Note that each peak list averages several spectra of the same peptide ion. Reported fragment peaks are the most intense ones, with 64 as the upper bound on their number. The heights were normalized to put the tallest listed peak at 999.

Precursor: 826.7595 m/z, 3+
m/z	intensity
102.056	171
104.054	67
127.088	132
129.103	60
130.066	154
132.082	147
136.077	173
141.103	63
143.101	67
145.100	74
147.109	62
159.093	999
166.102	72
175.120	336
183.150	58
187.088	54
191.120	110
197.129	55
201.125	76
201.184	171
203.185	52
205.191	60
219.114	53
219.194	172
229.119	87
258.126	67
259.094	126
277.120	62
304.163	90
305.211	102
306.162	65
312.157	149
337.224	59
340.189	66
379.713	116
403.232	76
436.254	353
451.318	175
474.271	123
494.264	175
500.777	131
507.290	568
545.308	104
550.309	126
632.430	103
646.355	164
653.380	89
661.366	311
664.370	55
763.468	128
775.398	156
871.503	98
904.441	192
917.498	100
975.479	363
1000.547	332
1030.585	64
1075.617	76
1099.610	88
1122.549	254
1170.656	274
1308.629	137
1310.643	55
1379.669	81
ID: [+304.2054]-MAPGPLEVAWFAEETAAVER
Chance of being right: 0.99
Elemental formula: C105[13C]7H172N27[15N]O33S | Bond coverage: 17 of 19 | Taxon: Escherichia coli
What each peak is: 159.093: immonium W, 507.290: b2, 975.479: y9, 436.254: b1, 175.120: y1, 1000.547: b7, 661.366: b4, 1170.656: b9, 1122.549: y10, 904.441: y8, 494.264: internal PGPLE, 102.056: immonium E, 646.355: y6, 775.398: y7, 1308.629: y11, 259.094: internal EE, 474.271: y4, 191.120: internal FA-28, 545.308: y5, 305.211: cleaved tag, 871.503: b6, 304.163: y2, 1099.610: b8, 229.119: internal EV, 1379.669: y12, 403.232: y3, 201.125: internal EV-28, 104.054: immonium M, 258.126: internal AW, 340.189: internal PLE, 219.114: internal FA

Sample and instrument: The origin of the sample is Escherichia coli. The fragmentation method was HCD.